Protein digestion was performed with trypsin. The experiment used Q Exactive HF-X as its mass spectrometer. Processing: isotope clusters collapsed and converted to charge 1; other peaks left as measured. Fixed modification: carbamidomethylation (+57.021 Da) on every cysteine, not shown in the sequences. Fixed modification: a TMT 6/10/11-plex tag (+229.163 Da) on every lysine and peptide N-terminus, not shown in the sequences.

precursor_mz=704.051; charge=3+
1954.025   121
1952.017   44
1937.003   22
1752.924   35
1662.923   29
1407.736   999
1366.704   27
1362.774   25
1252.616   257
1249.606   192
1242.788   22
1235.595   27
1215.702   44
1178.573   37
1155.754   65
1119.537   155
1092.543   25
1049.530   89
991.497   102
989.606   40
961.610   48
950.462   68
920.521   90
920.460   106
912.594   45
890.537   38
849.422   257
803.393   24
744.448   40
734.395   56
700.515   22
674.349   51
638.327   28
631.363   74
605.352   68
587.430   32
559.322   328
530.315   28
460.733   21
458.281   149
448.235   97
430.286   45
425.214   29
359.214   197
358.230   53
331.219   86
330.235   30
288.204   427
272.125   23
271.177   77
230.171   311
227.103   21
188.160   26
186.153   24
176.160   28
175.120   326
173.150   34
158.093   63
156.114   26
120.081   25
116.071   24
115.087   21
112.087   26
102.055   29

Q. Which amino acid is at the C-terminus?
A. R (arginine).

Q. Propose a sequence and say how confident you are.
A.
1. QTATILSMDKDCLR (prob. 0.99)

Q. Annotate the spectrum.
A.
112.09	imm(R-NH3)
158.09	y1-NH3
175.12	y1
230.17	tag ion
271.18	y2-NH3
288.20	y2
330.24	a1
358.23	b1
448.24	y3
530.32	b3
631.36	b4
744.45	b5
920.52	y5
1366.70	y9
1662.92	b11
1752.92	y13

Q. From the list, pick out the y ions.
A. y1, y2, y3, y5, y9 and y13.

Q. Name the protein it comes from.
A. GTP-binding protein 1 (GTPBP1, O00178), residues 520 to 533.